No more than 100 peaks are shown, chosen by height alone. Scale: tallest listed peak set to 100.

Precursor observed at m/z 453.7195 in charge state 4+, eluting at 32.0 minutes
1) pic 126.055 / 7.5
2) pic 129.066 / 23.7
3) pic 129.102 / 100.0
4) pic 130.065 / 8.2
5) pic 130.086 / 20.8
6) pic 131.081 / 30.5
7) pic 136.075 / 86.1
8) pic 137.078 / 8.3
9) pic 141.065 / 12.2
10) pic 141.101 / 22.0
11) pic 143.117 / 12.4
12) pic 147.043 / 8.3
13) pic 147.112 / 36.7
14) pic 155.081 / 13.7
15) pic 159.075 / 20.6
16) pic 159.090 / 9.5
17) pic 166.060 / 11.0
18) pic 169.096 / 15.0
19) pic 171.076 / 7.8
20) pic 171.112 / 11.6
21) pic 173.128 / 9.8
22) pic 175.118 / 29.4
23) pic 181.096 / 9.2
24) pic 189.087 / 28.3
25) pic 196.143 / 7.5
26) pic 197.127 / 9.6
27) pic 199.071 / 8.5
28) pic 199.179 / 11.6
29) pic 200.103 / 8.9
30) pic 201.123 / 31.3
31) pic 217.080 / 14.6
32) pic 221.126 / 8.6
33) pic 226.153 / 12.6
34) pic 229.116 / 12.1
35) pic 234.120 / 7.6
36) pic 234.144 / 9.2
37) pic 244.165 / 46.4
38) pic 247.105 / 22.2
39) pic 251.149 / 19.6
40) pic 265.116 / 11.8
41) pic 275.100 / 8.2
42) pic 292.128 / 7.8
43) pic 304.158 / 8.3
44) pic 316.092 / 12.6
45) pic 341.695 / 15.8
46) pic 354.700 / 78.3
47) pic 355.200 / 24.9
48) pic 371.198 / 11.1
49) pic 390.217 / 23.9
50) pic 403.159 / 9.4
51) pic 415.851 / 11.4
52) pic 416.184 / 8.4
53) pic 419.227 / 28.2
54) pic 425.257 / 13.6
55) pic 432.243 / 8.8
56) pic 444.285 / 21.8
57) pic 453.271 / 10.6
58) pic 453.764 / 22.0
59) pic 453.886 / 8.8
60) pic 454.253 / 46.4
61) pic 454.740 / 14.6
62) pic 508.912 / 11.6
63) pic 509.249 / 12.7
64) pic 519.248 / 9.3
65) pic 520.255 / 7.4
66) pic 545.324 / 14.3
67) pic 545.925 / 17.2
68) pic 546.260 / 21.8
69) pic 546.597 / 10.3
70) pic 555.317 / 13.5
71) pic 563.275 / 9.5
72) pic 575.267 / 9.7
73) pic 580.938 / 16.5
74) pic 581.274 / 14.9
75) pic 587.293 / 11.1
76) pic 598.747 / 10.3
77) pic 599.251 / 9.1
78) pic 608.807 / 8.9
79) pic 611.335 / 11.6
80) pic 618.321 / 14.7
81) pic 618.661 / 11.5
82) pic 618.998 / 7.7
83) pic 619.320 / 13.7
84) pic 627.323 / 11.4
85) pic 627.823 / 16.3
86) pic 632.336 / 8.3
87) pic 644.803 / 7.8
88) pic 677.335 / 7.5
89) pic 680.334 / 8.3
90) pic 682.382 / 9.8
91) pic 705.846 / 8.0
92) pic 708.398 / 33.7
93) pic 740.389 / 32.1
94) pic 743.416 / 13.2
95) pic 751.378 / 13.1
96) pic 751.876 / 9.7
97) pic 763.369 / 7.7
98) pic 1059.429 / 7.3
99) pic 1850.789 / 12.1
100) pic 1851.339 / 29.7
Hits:
1. ASENGHYELEHLSTPK | 99%
Modified residues: none; Precursor error: +0.2 ppm; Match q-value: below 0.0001; Protein's organism: Homo sapiens; Order not shown by the fragments: Y7-E10, S13-T14
Marked peaks: 129.102 is y1-H2O | 136.075 is Imm-Y | 244.165 is y2 | 147.112 is y1 | 131.081 is a2 | 130.086 is y1-NH3 | 159.075 is b2 | 580.938 is y15 3+ | 341.695 is y6 2+ | 581.274 is y15 3+ isotope | 545.324 is y5 | 509.249 is y13 3+ isotope | 226.153 is y2-H2O | 141.065 is b2-H2O | 508.912 is y13 3+ | 682.382 is y6 | 608.807 is y10 2+ | 432.243 is y4 | 137.078 is Imm-Y isotope | 705.846 is y12 2+ | 677.335 is y11 2+

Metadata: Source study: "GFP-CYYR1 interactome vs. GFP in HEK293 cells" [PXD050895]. The sample was prepared from Homo sapiens. The sample: strain: HEK293; material: cell lysate; extract: GFP-Trap affinity pull-down. The peptides come from proteins digested with trypsin. The fragmentation method was HCD, and the measurements were made on Q Exactive HF-X.